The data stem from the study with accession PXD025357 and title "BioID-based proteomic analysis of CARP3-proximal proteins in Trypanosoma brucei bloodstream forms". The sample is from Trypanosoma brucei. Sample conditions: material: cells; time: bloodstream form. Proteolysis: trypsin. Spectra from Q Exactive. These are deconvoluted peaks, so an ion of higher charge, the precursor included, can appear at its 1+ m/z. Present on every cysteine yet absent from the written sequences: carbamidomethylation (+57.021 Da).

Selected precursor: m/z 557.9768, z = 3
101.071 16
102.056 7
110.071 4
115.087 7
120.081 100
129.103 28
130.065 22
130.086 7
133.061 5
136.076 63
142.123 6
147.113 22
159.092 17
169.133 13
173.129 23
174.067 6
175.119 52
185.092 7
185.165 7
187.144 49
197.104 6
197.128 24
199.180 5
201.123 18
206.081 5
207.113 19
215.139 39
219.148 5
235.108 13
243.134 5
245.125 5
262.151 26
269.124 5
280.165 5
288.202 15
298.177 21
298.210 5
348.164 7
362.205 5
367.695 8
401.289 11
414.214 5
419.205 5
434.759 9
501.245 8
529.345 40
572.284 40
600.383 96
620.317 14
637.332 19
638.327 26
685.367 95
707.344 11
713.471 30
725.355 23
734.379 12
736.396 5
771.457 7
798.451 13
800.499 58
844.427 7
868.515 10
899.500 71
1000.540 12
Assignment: GRPPTESFSLAQILR
Assignment confidence: 99%
Monoisotopic mass: 1670.9104 Da | Bonds covered: 9 of 14 | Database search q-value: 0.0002 | From protein: MIF4G domain-containing protein (Tb11.01.2330, Q383M3) | Residues the ladder does not order: G1-E6
Annotation: 175.119: y1 +R, 288.202: y2 +L, 401.289: y3 +I, 529.345: y4 +Q, 600.383: y5 +A, 713.471: y6 +L, 800.499: y7 +S, 638.327: b6, 725.355: b7 +S, 572.284: b11^2, 197.104: b2-NH3, 620.317: b6-H2O, 707.344: b7-H2O, 101.071: imm. Q, 102.056: imm. E, 120.081: imm. F